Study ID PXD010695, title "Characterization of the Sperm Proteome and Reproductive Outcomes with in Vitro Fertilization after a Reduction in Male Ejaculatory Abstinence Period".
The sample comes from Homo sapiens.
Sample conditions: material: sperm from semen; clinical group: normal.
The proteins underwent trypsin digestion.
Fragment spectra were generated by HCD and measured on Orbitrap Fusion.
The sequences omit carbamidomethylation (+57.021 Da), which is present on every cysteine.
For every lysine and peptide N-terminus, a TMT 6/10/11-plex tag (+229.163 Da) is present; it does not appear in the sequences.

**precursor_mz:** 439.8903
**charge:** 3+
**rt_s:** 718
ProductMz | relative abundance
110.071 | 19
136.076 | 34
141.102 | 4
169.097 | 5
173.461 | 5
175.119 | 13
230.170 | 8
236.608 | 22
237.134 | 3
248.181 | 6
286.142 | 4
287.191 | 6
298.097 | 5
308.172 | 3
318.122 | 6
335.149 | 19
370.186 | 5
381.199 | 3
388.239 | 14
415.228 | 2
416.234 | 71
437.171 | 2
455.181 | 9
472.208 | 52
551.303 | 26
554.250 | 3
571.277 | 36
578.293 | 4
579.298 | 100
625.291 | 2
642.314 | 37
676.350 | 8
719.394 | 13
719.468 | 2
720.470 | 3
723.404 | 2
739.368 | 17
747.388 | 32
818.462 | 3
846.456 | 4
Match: GEYPAVHCR
How sure: 99%
Elemental formula: C54[13C]4H89N16[15N]O16S
Precursor mass error: -0.6 ppm
Intensity explained: 95%
Bonds covered: 8 of 8
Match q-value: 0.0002
Protein match: Solute carrier family 15 member 2 (SLC15A2, Q16348)
Position in protein: 554-562
Species: Homo sapiens
Order not fixed by the main ion series: none
Fragment annotation: 175.119 [y1], 335.149 [y2], 472.208 [y3], 236.608 [y3^2], 571.277 [y4], 286.142 [y4^2], 642.314 [y5], 739.368 [y6], 370.186 [y6^2], 287.191 [b1], 416.234 [b2], 579.298 [b3], 676.350 [b4], 747.388 [b5], 846.456 [b6], 318.122 [y2-17], 455.181 [y3-17], 554.250 [y4-17], 625.291 [y5-17], 388.239 [a2], 551.303 [a3], 719.394 [a5], 818.462 [a6], 141.102 [internal-PA-28], 169.097 [internal-PA], 237.134 [internal-VH], 298.097 [internal-HC], 308.172 [internal-AVH], 110.071 [immonium H], 136.076 [immonium Y], 230.170 [intact tag]